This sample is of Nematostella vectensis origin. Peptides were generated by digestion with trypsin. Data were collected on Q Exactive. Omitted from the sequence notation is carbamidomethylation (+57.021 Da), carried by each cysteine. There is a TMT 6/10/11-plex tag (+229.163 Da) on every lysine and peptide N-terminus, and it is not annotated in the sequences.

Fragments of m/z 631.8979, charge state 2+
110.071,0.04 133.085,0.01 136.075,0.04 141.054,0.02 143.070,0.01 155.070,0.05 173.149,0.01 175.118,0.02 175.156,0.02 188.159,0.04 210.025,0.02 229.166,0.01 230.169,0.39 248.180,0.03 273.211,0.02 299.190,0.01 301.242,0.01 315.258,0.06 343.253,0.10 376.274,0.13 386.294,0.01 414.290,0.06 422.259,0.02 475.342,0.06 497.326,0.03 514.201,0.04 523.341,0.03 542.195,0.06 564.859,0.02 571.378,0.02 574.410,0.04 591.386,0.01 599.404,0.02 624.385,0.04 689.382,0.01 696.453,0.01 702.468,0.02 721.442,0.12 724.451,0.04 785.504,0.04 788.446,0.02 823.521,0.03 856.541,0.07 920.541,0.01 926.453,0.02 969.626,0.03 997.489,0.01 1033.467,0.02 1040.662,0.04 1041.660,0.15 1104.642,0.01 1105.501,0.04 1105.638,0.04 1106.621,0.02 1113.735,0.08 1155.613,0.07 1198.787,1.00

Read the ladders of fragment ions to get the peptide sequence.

Since the precursor at m/z 631.8979 has charge 2+, its neutral mass is 1261.781 Da.

The y ions, taken from the C-terminus, build up from water plus a proton (19.018):
y1 376.274: +357.256 = K(+229.16)
y2 475.342: +99.068 = V
y3 574.410: +99.068 = V
y4 702.468: +128.058 = Q
y6 920.541: +218.073 = a gap that may be A + M(+15.99), or M + S (this step gives no order)
Between the last y ion and the whole peptide (MH+): 342.25 = L/I with the terminal +229.16

b series read N-terminus first; origin at a proton (1.007):
b1 343.253: +342.246 = L/I with the terminal +229.16
b2 414.290: +71.037 = A
b4 689.382: +275.092 = a gap that may be M(+15.99) + Q (this step gives no order)
b5 788.446: +99.064 = V
From the last b ion to the whole peptide (MH+, less water): 456.33 = a gap that may be K(+229.16) + V (this step gives no order)

The complement of y 702.468 lies 147.04 from b 414.290: M(+15.99)

Assigned peptide LAM[+15.9949]QVVK, theoretical mass 1261.783 Da. The ladders do not distinguish L from I.

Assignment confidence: 0.99
Identified fragments:
230.169	whole tag
376.274	y1
343.253	b1
856.541	y6-64
475.342	y2
315.258	a1
414.290	b2
785.504	y5-64
724.451	b5-64
574.410	y3
823.521	b6-64
497.326	b3-64
702.468	y4
788.446	b5
689.382	b4
920.541	y6
386.294	a2